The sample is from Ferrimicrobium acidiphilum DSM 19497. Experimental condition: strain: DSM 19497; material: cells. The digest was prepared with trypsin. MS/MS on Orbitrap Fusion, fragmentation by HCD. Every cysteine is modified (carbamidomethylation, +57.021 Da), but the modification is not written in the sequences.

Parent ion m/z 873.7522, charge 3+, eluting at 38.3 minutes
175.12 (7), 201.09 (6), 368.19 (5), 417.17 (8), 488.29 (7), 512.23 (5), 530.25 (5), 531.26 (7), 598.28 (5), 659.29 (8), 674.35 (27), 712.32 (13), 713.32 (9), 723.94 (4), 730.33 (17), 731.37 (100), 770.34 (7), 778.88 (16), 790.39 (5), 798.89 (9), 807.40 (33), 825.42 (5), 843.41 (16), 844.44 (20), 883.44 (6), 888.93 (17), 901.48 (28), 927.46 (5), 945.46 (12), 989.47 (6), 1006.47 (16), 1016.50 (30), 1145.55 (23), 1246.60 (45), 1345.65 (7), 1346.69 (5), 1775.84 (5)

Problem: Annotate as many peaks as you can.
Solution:
731.37 → y7
1246.60 → y12
807.40 → y16(2+)
1016.50 → y10
901.48 → y9
674.35 → y6
1145.55 → y11
844.44 → y8
888.93 → y17(2+)
730.33 → b7
778.88 → y15(2+)
843.41 → b8
1006.47 → b9
712.32 → b7-H2O
945.46 → y18(2+)
798.89 → y16-NH3(2+)
417.17 → b4
659.29 → b6
175.12 → y1
488.29 → y4
1345.65 → y13
201.09 → internal EA
512.23 → b5-H2O
530.25 → b5
368.19 → internal GPNV

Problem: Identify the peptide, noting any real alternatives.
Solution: SEAELEALYGPNVTEDGIGGEEALR
Match confidence: 0.99
Other possibilities: none

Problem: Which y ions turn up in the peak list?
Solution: y1, y4, y6, y7, y8, y9, y10, y11, y12, y13, y15, y16, y17 and y18.

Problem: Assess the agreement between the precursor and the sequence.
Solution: The computed m/z is 873.7522; the error is therefore 0.0 ppm.